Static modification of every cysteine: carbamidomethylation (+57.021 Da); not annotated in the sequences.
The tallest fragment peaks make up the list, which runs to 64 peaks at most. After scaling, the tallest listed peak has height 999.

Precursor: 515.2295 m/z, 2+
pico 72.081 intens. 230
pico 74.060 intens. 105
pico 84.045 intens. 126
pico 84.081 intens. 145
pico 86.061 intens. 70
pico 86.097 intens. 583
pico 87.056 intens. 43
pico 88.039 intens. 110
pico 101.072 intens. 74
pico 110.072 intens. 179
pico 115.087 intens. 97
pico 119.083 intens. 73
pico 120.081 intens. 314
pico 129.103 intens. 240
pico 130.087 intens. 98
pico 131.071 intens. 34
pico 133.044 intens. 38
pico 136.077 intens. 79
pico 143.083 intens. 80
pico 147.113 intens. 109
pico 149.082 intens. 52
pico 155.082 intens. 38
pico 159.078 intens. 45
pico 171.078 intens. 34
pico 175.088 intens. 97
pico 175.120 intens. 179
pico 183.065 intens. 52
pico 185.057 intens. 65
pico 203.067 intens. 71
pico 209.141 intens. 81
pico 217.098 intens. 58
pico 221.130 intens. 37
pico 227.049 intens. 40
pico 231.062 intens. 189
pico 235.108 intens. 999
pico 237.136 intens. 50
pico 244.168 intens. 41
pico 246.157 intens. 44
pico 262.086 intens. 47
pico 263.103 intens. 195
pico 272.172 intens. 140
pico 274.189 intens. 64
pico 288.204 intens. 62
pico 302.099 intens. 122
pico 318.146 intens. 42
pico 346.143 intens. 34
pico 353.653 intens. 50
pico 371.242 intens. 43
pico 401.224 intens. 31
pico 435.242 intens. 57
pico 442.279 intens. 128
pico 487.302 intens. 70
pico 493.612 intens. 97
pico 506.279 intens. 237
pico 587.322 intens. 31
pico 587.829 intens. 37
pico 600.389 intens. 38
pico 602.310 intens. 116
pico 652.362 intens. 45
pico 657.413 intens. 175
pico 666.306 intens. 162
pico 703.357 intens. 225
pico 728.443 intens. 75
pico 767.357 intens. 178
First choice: DFTCAM(ox)IR (0.99)
Modified residues: oxidation on M6
Calculated mass: 1028.4419 Da
Precursor mass error: +2.4 ppm
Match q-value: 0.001
Order not shown by the fragments: D1-F2
Marked peaks:
y1 175.120
y2 288.204
y3 435.242
y4 506.279
y5 666.306
y6 767.357
b2 263.103
y3-CH4SO 371.242
y4-CH4SO 442.279
y5-CH4SO 602.310
y6-CH4SO 703.357
b3-H2O 346.143
a1 88.039
a2 235.108
internal-TC 262.086
imm(T) 74.060
imm(L/I) 86.097
imm(F) 120.081
imm(C(cam)) 133.044

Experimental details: Sample conditions: organism: Arabidopsis thaliana; strain: Columbia; material: submerged culture medium; genotype: wild type; medium: B5 liquid medium with 1% sucrose; extract: Lys-C/trypsin digest. The protein sample was treated with trypsin for digestion. Spectra were acquired by HCD fragmentation; the instrument was Q Exactive.